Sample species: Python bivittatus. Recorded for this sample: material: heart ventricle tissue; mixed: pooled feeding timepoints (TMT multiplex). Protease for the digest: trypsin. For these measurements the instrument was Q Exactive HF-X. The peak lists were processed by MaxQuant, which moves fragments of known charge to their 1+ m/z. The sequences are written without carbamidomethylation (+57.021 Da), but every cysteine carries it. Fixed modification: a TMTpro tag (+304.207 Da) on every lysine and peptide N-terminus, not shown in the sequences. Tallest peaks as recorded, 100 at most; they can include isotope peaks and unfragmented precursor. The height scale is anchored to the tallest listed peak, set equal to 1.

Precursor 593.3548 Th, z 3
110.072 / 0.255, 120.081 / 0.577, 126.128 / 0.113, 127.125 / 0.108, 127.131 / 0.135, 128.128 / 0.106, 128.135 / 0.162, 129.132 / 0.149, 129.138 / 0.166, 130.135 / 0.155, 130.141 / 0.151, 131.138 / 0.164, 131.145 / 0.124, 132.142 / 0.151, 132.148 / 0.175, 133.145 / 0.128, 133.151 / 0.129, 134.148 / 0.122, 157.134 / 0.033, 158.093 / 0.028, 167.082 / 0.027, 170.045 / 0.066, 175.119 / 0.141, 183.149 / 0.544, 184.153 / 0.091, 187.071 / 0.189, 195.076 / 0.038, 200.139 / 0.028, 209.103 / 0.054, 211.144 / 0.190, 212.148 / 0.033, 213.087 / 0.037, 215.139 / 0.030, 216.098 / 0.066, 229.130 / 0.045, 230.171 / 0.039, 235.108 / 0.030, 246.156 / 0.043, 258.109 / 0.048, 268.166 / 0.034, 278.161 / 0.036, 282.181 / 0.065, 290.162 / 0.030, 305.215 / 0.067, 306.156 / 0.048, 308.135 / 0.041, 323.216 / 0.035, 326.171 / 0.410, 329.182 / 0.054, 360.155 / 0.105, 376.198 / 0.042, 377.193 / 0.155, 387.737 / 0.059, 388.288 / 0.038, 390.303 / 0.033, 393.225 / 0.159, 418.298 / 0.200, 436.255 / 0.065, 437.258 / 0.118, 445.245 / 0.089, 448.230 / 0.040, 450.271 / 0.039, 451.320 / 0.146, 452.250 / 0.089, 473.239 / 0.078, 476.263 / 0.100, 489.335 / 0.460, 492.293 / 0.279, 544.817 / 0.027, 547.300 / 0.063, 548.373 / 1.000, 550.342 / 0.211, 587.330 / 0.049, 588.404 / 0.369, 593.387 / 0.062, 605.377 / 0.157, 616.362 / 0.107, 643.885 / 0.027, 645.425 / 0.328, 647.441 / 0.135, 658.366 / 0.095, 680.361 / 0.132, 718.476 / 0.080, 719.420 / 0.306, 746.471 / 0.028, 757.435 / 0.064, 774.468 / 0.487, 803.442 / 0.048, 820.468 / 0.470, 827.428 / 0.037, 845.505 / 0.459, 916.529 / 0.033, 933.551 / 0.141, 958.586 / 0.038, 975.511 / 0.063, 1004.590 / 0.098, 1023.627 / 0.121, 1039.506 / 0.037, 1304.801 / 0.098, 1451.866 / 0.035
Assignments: y1 +R at 175.12, y2 +A at 246.16, y3 +F at 393.23, y4 +V at 492.29, y5 +L at 605.38, y6 +N at 719.42, y7 +T at 820.47, y8 +L at 933.55, y9 +A at 1004.59, b1 +L at 418.30, b2 +A at 489.34, b3 +V at 588.40, b4 +G at 645.43, b5 +E at 774.47, b6 +A at 845.51, b7 +L at 958.59, y1-NH3 at 158.09, y2-NH3 at 229.13, y3-NH3 at 376.20, y7-NH3 at 803.44, y8-NH3 at 916.53, a1 at 390.30, a5 at 746.47, internal-GE at 187.07, internal-LT at 215.14, internal-TN at 216.10, internal-GEA at 258.11, internal-LTN at 329.18, immonium F at 120.08, whole tag at 305.22, reporter ion at 126.13, reporter ion at 127.13, reporter ion at 127.13, reporter ion at 128.13, reporter ion at 128.14, reporter ion at 129.13, reporter ion at 129.14, reporter ion at 130.14, reporter ion at 130.14, reporter ion at 131.14, reporter ion at 131.15, reporter ion at 132.14, reporter ion at 132.15, reporter ion at 133.15, reporter ion at 133.15, reporter ion at 134.15
Matches:
1. LAVGEALTNLVFAR (0.99)
Modified residues: only the fixed ones; Error: +0.2 ppm; Matched intensity: 57%; Bond coverage: 13 of 13; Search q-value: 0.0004; Source protein: Phosphoribosylformylglycinamidine synthase (PFAS, A0A9F2RF17); Protein positions: 740-753; Protein's organism: Python bivittatus; Precursor neutral mass: 1777.043 Da